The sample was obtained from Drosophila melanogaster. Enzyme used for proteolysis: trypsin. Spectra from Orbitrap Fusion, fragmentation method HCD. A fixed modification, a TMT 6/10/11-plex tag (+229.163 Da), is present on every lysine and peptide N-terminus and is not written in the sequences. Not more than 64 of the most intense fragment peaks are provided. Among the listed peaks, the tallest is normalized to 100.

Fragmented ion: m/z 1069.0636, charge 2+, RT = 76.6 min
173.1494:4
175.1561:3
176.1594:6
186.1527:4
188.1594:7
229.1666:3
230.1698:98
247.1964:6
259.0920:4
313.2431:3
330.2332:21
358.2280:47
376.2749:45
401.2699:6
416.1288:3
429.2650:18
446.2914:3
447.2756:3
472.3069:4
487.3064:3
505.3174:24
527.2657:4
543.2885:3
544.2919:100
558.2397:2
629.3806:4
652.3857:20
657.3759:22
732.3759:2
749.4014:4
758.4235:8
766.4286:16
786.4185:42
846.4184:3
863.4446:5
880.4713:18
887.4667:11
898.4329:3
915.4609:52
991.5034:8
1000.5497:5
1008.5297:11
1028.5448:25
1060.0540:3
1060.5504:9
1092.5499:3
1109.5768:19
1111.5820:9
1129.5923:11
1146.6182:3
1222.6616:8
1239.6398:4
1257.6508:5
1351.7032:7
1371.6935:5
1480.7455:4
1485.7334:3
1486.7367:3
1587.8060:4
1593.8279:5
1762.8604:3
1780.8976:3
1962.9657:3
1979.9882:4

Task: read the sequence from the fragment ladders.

Precursor neutral mass is 2136.113 Da (m/z 1069.0636, charge state 2+).

y ladder, read from the C-terminal end, beginning with water plus a proton (19.018):
y1 376.2749: +357.2571 = K(+229.16)
y2 505.3174: +129.0425 = E
y3 652.3857: +147.0683 = F
y4 766.4286: +114.0429 = N
y5 880.4713: +114.0427 = N
y6 1008.5297: +128.0584 = Q
y7 1109.5768: +101.0471 = T
y8 1222.6616: +113.0848 = L/I
y9 1351.7032: +129.0416 = E
y10 1480.7455: +129.0423 = E
y11 1593.8279: +113.0824 = L/I
Spacing between the final y ion and MH+: 543.29 = a gap that fits Q + W, after taking off the terminal +229.16 (order open)

The b series is read from the N-terminus and starts from a proton (1.007):
b1 358.2280: +357.2207 = Q with the terminal +229.16
b2 429.2650: +71.0370 = A
b3 544.2919: +115.0269 = D
b4 657.3759: +113.0840 = L/I
b5 786.4185: +129.0426 = E
b6 915.4609: +129.0424 = E
b7 1028.5448: +113.0839 = L/I
b8 1129.5923: +101.0475 = T
b9 1257.6508: +128.0585 = Q
b10 1371.6935: +114.0427 = N
b11 1485.7334: +114.0399 = N
Remaining mass between the last b ion and MH+ - H2O: 633.38 = residues left unassigned

The matching sequence is QADLEELTQNNFEK, which has a calculated mass of 2136.110 Da. The masses do not tell L from I, so that choice is not read from the ladders.

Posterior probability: 0.99
Peaks accounted for: 230.1698 (whole tag) | 259.0920 (int EE) | 330.2332 (a1) | 358.2280 (b1) | 376.2749 (y1) | 401.2699 (a2) | 429.2650 (b2) | 487.3064 (y2-H2O) | 505.3174 (y2) | 527.2657 (b3-NH3) | 544.2919 (b3) | 629.3806 (a4) | 652.3857 (y3) | 657.3759 (b4) | 749.4014 (y4-NH3) | 758.4235 (a5) | 766.4286 (y4) | 786.4185 (b5) | 846.4184 (y12-NH3 2+) | 863.4446 (y5-NH3) | 880.4713 (y5) | 887.4667 (a6) | 898.4329 (b6-NH3) | 915.4609 (b6) | 991.5034 (y6-NH3) | 1000.5497 (a7) | 1008.5297 (y6) | 1028.5448 (b7) | 1060.0540 (precursor-H2O 2+) | 1060.5504 (precursor-NH3 2+) | 1092.5499 (y7-NH3) | 1109.5768 (y7) | 1111.5820 (b8-H2O) | 1129.5923 (b8) | 1222.6616 (y8) | 1239.6398 (b9-H2O) | 1257.6508 (b9) | 1351.7032 (y9) | 1371.6935 (b10) | 1480.7455 (y10) | 1485.7334 (b11) | 1486.7367 (b11 13C) | 1593.8279 (y11) | 1762.8604 (y13-NH3)